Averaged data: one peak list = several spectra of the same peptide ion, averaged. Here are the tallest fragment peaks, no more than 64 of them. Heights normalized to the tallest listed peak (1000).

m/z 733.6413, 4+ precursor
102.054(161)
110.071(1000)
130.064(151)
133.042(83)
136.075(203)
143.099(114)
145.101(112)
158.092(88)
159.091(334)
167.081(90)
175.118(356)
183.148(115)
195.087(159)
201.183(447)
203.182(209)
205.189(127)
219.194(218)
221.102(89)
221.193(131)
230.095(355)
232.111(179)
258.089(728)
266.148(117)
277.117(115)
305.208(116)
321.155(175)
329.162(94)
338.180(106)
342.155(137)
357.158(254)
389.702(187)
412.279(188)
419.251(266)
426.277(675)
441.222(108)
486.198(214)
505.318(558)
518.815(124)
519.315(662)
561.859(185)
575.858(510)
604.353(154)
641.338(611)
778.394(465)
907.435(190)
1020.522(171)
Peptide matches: {"(itraq8)-NK(itraq8)WIPC(cam)VEFELEHGFVYR": "99%"}
Mods: an iTRAQ 8-plex tag on the N-terminus, an iTRAQ 8-plex tag on K2 and carbamidomethylation on C6
Theoretical neutral mass: 2930.5363 Da
Explained intensity: 71%
Bonds covered: 10 of 17
Order not shown by the fragments: P5-E10, G14-V16
Identified fragments: {"E immonium": 102.054, "H immonium": 110.071, "C(cam) immonium": 133.042, "Y immonium": 136.075, "y1-17": 158.092, "W immonium": 159.091, "y1": 175.118, "HG internal": 195.087, "PC(cam)-28 internal": 230.095, "PC(cam) internal": 258.089, "EF internal": 277.117, "tag ion": 305.208, "y2-17": 321.155, "y2": 338.180, "HGF internal": 342.155, "PC(cam)V internal": 357.158, "y6^2": 389.702, "b1": 419.251, "b2^2": 426.277, "HGFV internal": 441.222, "PC(cam)VE internal": 486.198, "b3^2": 519.315, "b4^2": 575.858, "y5": 641.338, "y6": 778.394, "y7": 907.435, "y8": 1020.522}

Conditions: Biological source: Arabidopsis thaliana. The fragments were produced by HCD.